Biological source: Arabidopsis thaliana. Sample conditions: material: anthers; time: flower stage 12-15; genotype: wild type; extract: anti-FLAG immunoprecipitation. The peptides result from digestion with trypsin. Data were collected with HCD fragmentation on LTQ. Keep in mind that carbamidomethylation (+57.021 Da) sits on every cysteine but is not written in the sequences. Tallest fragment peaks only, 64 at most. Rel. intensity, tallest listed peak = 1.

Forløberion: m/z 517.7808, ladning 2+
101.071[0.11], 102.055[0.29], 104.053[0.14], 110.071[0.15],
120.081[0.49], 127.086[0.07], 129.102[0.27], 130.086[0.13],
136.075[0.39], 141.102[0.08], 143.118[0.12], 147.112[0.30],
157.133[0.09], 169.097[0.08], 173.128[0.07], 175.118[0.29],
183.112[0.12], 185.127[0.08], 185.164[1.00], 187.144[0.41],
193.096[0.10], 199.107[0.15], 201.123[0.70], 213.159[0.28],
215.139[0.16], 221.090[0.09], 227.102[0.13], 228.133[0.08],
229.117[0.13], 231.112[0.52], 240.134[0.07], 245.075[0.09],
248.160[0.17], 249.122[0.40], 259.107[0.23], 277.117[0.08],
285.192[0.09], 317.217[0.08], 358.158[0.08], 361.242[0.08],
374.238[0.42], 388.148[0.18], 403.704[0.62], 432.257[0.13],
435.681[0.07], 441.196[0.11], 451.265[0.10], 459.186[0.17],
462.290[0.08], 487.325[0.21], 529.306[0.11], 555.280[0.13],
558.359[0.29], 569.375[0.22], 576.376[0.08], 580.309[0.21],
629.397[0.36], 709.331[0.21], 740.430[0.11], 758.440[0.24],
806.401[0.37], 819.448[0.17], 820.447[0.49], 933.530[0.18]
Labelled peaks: y1 +K (147.112) | y3 +GL (317.217) | y4 +G (374.238) | y5 +I (487.325) | y6 +A (558.359) | y7 +A (629.397) | y8 +E (758.440) | b2 +EF (277.117) | y1-H2O (129.102) | y1-NH3 (130.086) | y8-H2O (740.430) | b2-H2O (259.107) | b3-H2O (388.148) | b4-H2O (459.186) | a1 (102.055) | a2 (249.122) | internal-IGG (228.133) | imm F (120.081)
Matches:
#1 EFEAAIGGLK: 99%
Theoretical neutral mass: 1033.5444 Da; Error: +2.5 ppm; Matched intensity: 32%; Backbone bonds with an ion: 7 of 9; Residues whose order the peaks leave open: E1-F2, G8-L9